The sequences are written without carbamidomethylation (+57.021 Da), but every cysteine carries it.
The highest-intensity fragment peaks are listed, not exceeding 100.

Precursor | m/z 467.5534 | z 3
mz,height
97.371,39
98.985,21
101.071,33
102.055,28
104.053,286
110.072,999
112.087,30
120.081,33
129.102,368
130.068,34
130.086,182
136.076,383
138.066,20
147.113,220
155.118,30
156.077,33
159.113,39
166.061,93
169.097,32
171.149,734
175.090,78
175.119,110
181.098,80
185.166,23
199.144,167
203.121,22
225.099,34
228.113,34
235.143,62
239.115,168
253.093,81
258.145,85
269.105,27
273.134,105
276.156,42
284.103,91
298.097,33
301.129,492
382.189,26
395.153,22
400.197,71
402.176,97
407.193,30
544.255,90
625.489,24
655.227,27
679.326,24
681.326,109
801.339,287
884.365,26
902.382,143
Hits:
* VVYHTPCHMEK (prob. 99%)
Formula: C61H93N17O17S2
Calculated monoisotopic mass: 1399.6377 Da
Precursor mass error: +0.5 ppm
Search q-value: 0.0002
Species: Escherichia coli
Precursor neutral mass: 1399.638 Da
Fragment matches: 102.055 immonium E, 104.053 immonium M, 110.072 immonium H, 129.102 y1-18, 130.068 y2-17^2, 130.086 y1-17, 136.076 immonium Y, 147.113 y1, 171.149 a2, 199.144 b2, 239.115 internal HT, 258.145 y2-18, 269.105 internal HM, 273.134 internal YH-28, 276.156 y2, 298.097 internal CH, 301.129 internal YH, 395.153 internal PCH, 400.197 internal VYH, 402.176 internal YHT, 407.193 y3, 544.255 y4, 655.227 internal PCHME, 801.339 y6, 902.382 y7

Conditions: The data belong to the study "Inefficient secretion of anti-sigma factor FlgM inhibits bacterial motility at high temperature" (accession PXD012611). The sample was sourced from Escherichia coli. Recorded for this sample: run type: fraction series; material: cells; pool: peptides of all growth temperatures (37°C and 42°C); extract: high pH reversed-phase peptide fraction. Proteins were subjected to digestion with trypsin. Instrument | Q Exactive.